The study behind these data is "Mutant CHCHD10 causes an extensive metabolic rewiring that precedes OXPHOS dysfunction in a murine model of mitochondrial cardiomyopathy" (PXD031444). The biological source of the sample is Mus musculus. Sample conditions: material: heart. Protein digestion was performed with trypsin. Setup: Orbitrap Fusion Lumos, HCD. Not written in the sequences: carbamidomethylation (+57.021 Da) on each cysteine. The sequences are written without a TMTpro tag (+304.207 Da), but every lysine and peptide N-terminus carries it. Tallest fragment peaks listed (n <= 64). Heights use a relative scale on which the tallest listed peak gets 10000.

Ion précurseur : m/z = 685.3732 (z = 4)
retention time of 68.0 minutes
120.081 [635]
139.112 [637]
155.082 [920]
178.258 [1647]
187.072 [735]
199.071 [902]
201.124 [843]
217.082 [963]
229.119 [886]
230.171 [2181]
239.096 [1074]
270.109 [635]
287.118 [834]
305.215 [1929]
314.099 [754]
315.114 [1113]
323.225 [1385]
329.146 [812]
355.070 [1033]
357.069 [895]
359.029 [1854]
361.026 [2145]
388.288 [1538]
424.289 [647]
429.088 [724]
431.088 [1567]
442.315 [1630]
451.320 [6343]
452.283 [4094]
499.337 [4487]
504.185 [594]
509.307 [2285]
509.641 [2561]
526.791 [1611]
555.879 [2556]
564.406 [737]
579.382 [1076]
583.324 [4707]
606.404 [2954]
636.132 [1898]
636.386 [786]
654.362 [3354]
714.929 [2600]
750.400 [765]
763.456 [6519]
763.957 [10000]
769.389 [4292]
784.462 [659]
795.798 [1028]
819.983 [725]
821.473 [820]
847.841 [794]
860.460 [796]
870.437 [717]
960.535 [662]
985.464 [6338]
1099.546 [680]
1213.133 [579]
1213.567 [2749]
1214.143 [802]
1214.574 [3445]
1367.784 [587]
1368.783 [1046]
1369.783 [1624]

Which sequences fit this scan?
FMADTDLDPGCTLNKK (0.99)

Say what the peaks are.
451.320: y1; 442.315: y2 2+; 499.337: y3 2+; 555.879: y4 2+; 606.404: y5 2+; 714.929: y7 2+; 763.456: y8 2+; 509.307: y8 3+; 452.283: b1; 583.324: b2; 654.362: b3; 769.389: b4; 870.437: b5; 985.464: b6; 1213.567: b8; 424.289: a1; 155.082: int PG; 187.072: int AD; 199.071: int DT-H2O; 201.124: int DL-CO; 217.082: int DT; 229.119: int DL; 270.109: int DPG; 315.114: int PGC; 120.081: imm F; 305.215: tag ion; 509.641: y8 3+ iso1; 763.957: y8 2+ iso1; 1214.574: b8 iso1

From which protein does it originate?
Threonine--tRNA ligase 1, cytoplasmic (Tars1, Q9D0R2), residues 645 to 660.

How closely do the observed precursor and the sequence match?
With a calculated m/z of 685.3723, the error comes to +1.3 ppm.

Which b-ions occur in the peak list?
b1, b2, b3, b4, b5, b6 and b8.

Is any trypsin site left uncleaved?
1 missed: after K15.